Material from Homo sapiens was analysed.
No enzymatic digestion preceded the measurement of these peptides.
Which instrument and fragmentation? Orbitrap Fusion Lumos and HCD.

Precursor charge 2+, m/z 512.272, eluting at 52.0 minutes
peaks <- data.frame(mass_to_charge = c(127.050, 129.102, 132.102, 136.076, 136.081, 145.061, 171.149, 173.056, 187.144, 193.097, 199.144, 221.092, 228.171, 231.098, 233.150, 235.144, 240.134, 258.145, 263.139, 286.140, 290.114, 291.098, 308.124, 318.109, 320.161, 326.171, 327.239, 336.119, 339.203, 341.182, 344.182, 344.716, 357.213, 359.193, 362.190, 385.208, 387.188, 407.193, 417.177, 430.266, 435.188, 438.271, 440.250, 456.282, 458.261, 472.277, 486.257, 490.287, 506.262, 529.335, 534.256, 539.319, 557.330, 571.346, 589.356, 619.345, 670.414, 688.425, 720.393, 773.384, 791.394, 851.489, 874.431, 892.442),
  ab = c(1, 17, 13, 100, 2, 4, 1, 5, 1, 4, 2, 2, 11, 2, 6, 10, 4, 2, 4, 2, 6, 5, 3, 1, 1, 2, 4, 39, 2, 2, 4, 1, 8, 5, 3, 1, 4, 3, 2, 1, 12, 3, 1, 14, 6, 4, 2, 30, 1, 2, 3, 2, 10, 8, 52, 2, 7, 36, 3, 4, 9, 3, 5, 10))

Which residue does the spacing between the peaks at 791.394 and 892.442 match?
Taking the difference yields 101.048, in agreement with threonine (T), residue mass 101.048.

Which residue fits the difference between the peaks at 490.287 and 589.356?
The two peaks differ by 99.069; this matches valine (V), residue mass 99.068.

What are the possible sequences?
{"DGYVVKETI": "99%"}

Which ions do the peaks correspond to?
132.102 y(1); 136.076 immonium Y; 145.061 a(2); 171.149 VV-CO internal; 173.056 b(2); 193.097 GY-CO internal; 199.144 VV internal; 221.092 GY internal; 228.171 VK internal; 231.098 ET internal; 233.150 y(2); 235.144 YV-CO internal; 240.134 KE-H2O internal; 258.145 KE internal; 263.139 YV internal; 308.124 a(3); 318.109 b(3)-H2O; 320.161 GYV internal; 327.239 VVK internal; 336.119 b(3); 339.203 VKE-H2O internal; 341.182 KET-H2O internal; 344.182 y(3)-H2O; 344.716 y(6)++; 357.213 VKE internal; 359.193 KET internal; 362.190 y(3); 407.193 a(4); 417.177 b(4)-H2O; 435.188 b(4); 456.282 VVKE internal; 458.261 VKET internal; 472.277 y(4)-H2O; 490.287 y(4); 506.262 a(5); 534.256 b(5); 571.346 y(5)-H2O; 589.356 y(5); 670.414 y(6)-H2O; 688.425 y(6); 773.384 b(7)-H2O; 791.394 b(7); 851.489 y(7); 874.431 b(8)-H2O; 892.442 b(8)

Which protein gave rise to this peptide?
Ribosomal protein S6 kinase alpha-1 (RPS6KA1, Q15418), residues 416 to 424.

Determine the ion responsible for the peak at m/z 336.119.
m/z 336.119, ion b(3), the first 3 residues (DGY), charge 1+.

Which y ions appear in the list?
y1, y2, y3, y4, y5, y6 and y7.

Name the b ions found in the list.
b2, b3, b4, b5, b7 and b8.